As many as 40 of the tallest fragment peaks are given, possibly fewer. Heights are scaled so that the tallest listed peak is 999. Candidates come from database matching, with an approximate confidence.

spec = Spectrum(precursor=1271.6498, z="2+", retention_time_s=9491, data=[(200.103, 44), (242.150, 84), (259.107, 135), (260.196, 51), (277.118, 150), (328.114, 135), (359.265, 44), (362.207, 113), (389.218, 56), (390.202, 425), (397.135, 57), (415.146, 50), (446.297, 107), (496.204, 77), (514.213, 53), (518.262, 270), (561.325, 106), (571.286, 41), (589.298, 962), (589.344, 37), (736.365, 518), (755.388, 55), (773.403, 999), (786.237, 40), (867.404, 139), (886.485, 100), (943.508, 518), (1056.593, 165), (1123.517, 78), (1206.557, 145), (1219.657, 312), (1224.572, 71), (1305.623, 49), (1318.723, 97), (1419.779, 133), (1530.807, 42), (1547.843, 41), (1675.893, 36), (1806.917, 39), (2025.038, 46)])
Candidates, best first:
1. (ac)-SFIQAFMQQTVYLGLPDDSVLK (prob. 0.99)
PTMs: acetylation on the N-terminus; Chemical formula: C117H180N26O35S; Calculated monoisotopic mass: 2541.2825 Da; Mass error: +1.0 ppm; Cleavages seen: 18 of 21; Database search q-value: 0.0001; Neutral mass: 2541.285 Da
Annotation: y2 = 260.196, y3 = 359.265, y4 = 446.297, y5 = 561.325, y7 = 773.403, y8 = 886.485, y9 = 943.508, y10 = 1056.593, y11 = 1219.657, y12 = 1318.723, y13 = 1419.779, y14 = 1547.843, y15 = 1675.893, y16 = 1806.917, y18 = 2025.038, b2 = 277.118, b3 = 390.202, b4 = 518.262, b5 = 589.298, b6 = 736.365, b7 = 867.404, b9 = 1123.517, b10 = 1224.572, y7-H2O = 755.388, y14-NH3 = 1530.807, b2-H2O = 259.107, b5-H2O = 571.286, b10-H2O = 1206.557, b11-H2O = 1305.623, a3 = 362.207, internal QA = 200.103, internal IQ = 242.150, internal PDD = 328.114, internal FIQ = 389.218, internal PDDS = 415.146, internal PDDSV = 514.213

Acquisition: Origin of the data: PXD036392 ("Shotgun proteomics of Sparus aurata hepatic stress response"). Taxonomy: Sparus aurata. Cleavage enzyme: trypsin. Acquisition was done on Q Exactive.